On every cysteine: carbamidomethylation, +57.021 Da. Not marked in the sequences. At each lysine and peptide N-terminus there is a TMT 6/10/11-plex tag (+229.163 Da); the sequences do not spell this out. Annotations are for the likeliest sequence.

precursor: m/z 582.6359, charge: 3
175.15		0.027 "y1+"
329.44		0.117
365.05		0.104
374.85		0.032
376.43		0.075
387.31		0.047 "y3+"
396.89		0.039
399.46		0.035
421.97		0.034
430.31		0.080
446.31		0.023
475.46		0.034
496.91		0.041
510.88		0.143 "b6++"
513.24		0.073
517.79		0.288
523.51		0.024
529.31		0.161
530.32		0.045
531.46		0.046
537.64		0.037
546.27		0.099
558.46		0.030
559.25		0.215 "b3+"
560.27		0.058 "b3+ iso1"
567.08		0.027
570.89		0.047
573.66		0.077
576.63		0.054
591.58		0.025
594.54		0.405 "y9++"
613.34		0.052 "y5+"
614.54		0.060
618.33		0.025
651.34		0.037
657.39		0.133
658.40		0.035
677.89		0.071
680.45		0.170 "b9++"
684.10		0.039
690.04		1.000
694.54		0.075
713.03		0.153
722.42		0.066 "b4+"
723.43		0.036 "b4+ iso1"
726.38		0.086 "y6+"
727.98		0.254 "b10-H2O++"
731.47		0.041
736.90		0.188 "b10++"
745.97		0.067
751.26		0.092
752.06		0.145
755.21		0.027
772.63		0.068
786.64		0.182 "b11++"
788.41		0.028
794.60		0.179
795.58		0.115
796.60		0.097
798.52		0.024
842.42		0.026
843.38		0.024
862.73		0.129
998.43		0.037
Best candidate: EAEYFELPELVR with a sodium ion in place of a proton (+21.982 Da) (unlocalised)
Confidence: probable
Protein: BTB/POZ domain-containing protein KCTD12 (KCTD12, Q96CX2)
Neutral mass: 1744.886 Da

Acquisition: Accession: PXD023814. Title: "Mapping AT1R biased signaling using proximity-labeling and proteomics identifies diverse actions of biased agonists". Sample from Homo sapiens. Sample details: material: cells (streptavidin-enriched proximity-labeled proteins); genotype: doxycycline-inducible AT1R-APEX overexpression; extract: biotin-streptavidin enrichment; method: TMT multiplexed labeling, Orbitrap. Peptides were produced with trypsin as the protease. Tandem mass spectra were obtained by CID. Low-resolution MS/MS; allow 0.5 m/z on fragment masses.